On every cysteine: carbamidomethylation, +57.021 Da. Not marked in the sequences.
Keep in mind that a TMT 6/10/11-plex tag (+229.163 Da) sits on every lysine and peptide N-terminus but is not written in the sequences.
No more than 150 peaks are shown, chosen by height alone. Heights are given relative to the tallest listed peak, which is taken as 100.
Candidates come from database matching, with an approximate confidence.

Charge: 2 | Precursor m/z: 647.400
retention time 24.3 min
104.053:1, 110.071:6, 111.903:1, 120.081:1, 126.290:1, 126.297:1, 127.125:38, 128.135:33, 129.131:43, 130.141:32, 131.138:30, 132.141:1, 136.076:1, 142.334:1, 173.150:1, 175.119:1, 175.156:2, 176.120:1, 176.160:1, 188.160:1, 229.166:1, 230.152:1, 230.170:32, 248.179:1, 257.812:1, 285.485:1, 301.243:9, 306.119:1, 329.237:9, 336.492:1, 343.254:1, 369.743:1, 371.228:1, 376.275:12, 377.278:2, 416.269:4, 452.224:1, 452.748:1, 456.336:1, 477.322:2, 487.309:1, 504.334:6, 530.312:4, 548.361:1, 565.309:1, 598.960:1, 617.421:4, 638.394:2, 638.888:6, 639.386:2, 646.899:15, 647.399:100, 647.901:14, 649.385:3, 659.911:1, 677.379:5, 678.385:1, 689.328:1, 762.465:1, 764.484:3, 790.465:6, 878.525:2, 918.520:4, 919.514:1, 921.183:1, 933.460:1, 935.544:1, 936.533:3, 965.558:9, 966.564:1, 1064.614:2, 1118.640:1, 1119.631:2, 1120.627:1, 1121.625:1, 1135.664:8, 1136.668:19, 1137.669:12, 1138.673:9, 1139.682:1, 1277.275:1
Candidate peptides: {"VSNFLQK": "99%"}
Formula: C54[13C]8H102N12[15N]2O15
Calculated mass: 1292.7858 Da
Backbone bonds with an ion: 6 of 6
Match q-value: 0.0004
Protein: Laminin subunit alpha-5 (LAMA5, A0A8V0ZTP1)
Protein positions: 2431-2437
Order not fixed by the main ion series: none
Marked peaks: {"376.275": "y1", "504.334": "y2", "617.421": "y3", "764.484": "y4", "878.525": "y5", "965.558": "y6", "329.237": "b1", "416.269": "b2", "530.312": "b3", "677.379": "b4", "790.465": "b5", "918.520": "b6", "487.309": "y2-17", "301.243": "a1", "649.385": "a4", "762.465": "a5", "638.394": "precursor-18^2", "638.888": "precursor-17^2", "647.399": "precursor^2", "120.081": "imm. F", "230.170": "intact tag", "127.125": "reporter ion", "128.135": "reporter ion", "129.131": "reporter ion", "130.141": "reporter ion", "131.138": "reporter ion", "132.141": "reporter ion M+1", "377.278": "y1 M+1", "639.386": "precursor-17^2 M+1", "647.901": "precursor^2 M+1", "678.385": "b4 M+1", "966.564": "y6 M+1"}

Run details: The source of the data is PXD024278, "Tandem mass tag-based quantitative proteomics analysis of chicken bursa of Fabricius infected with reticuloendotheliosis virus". Taxon: Gallus gallus. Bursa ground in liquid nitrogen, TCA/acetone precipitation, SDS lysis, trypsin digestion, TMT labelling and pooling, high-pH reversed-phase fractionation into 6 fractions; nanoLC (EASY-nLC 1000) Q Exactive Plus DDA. Sample details: strain: specific-pathogen-free chicken; material: bursa of Fabricius; fraction: 5. Digest: trypsin. Instrument used: Q Exactive Plus. Fragmentation used: HCD.